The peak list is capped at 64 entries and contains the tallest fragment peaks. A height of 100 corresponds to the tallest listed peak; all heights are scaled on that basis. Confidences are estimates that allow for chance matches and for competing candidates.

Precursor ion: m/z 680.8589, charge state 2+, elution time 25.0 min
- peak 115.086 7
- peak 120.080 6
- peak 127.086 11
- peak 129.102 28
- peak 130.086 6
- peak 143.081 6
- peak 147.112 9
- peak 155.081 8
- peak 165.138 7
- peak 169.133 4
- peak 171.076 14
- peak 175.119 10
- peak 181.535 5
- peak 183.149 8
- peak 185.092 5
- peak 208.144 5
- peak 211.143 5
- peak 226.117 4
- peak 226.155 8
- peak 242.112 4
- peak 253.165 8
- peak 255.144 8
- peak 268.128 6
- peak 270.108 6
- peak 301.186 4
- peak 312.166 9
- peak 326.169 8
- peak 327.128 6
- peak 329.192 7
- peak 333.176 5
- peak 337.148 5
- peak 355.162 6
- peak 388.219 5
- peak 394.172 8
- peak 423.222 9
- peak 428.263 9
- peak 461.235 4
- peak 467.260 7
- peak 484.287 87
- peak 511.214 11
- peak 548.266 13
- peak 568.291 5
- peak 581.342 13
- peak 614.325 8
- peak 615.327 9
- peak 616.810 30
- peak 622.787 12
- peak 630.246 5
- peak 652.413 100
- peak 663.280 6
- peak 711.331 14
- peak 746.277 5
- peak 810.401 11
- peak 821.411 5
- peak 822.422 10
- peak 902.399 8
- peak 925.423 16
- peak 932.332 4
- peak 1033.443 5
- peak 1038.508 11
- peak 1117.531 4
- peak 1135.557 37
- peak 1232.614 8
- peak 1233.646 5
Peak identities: 147.112 -> y1; 333.176 -> y3; 461.235 -> y5; 548.266 -> y6; 711.331 -> y7; 810.401 -> y8; 925.423 -> y9; 1038.508 -> y10; 1135.557 -> y11; 1232.614 -> y12; 616.810 -> y12^2+; 226.155 -> b2; 129.102 -> y1-H2O; 130.086 -> y1-NH3; 208.144 -> b2-H2O; 326.169 -> PID internal; 423.222 -> PPID internal
Potential peptides: {"KPPIDVYSGAGEK": 0.99}
Mods: none | Theoretical neutral mass: 1359.7034 Da | Precursor mass error: -0.1 ppm | Intensity explained: 31% | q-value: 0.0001 | Source protein: Bile salt export pump (Abcb11, Q9QY30) | Taxon: Mus musculus | Neutral mass: 1359.703 Da

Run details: Species: Mus musculus. Conditions of this sample: material: liver extracellular matrix scaffold; genotype: wild type (Mfap2+/+ littermate); treatment: carbon tetrachloride (CCl4) injection; time: 8 weeks of CCl4; extract: decellularized insoluble matrix, in-solution digest. Digestion was done with trypsin. The spectra come from LTQ Orbitrap Elite, and fragmentation was by HCD.